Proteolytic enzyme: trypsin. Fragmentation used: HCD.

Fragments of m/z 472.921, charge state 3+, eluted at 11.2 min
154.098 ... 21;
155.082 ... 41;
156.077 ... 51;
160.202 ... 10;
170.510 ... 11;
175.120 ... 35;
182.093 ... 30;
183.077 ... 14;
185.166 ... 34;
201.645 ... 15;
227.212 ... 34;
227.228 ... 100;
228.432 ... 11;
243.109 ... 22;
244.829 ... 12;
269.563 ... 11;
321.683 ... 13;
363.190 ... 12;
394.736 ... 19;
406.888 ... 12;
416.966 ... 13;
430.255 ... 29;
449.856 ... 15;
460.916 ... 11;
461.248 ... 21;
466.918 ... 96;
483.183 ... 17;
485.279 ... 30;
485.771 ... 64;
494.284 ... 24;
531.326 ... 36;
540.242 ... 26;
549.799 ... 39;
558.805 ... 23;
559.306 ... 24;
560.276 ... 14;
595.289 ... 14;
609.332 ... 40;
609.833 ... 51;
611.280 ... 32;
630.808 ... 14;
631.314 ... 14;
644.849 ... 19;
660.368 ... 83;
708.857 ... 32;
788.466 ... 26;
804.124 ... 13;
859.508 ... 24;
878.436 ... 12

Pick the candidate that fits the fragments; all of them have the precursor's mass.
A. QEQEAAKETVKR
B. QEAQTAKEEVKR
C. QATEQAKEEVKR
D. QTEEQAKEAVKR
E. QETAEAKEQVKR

C fits best.

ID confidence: 99%
Fragment assignments: 175.12 is y1; 201.65 is y3++; 531.33 is y4; 660.37 is y5; 788.47 is y6; 394.74 is y6++; 859.51 is y7; 430.26 is y7++; 494.28 is y8++; 558.81 is y9++; 609.33 is y10++; 644.85 is y11++; 321.68 is y5-H2O++; 485.28 is y8-H2O++; 485.77 is y8-NH3++; 549.80 is y9-H2O++; 182.09 is b2-H2O; 183.08 is b2-NH3; 540.24 is b5-H2O; 611.28 is b6-H2O; 466.92 is precursor-H2O+++; 559.31 is y9++ isotope; 609.83 is y10++ isotope